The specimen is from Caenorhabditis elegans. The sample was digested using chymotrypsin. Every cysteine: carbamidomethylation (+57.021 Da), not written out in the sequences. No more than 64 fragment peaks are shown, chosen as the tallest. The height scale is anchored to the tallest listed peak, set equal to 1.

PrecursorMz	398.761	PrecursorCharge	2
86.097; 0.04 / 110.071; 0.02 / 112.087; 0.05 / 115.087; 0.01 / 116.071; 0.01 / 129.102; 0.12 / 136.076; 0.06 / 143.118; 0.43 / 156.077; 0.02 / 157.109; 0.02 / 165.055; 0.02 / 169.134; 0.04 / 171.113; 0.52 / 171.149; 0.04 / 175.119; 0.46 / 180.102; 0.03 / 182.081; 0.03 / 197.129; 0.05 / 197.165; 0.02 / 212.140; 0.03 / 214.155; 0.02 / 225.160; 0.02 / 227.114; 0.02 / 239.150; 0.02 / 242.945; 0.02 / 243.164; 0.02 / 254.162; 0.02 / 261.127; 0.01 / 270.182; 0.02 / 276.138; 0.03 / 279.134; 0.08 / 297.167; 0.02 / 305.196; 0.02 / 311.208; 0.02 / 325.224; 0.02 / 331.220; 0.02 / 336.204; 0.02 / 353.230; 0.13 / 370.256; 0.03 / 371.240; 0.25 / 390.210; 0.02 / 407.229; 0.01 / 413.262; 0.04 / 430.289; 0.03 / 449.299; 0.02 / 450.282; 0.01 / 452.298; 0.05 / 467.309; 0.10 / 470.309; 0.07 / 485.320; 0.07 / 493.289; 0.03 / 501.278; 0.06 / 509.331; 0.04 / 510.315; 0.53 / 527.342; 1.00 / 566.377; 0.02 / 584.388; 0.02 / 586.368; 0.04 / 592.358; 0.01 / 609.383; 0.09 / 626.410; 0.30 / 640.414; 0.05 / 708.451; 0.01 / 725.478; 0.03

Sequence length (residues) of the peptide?
7 residues in total.

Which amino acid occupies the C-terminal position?
It is arginine (R).

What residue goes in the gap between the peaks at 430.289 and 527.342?
The observed gap, 97.053, agrees with the residue mass of proline (P), 97.053.

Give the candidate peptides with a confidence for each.
1. AVVPVRR	0.99

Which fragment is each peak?
175.12 = y1; 331.22 = y2; 430.29 = y3; 527.34 = y4; 626.41 = y5; 725.48 = y6; 171.11 = b2; 270.18 = b3; 157.11 = y1-H2O; 413.26 = y3-NH3; 509.33 = y4-H2O; 510.32 = y4-NH3; 609.38 = y5-NH3; 305.20 = y5-NH3++; 708.45 = y6-NH3; 143.12 = a2; 169.13 = internal-VP-CO; 197.13 = internal-VP; 353.23 = internal-PVR; 452.30 = internal-VPVR; 112.09 = immonium R-NH3

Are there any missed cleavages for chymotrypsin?
No site was missed.

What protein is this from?
Small ribosomal subunit protein uS5 (rps-2, P51403), residues 157 to 163.

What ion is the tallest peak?
m/z 527.342 is labelled y4, which refers to the last 4 residues (PVRR), charge 1+.

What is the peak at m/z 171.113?
m/z 171.113 is identified as b2, representing the first 2 residues (AV), charge 1+.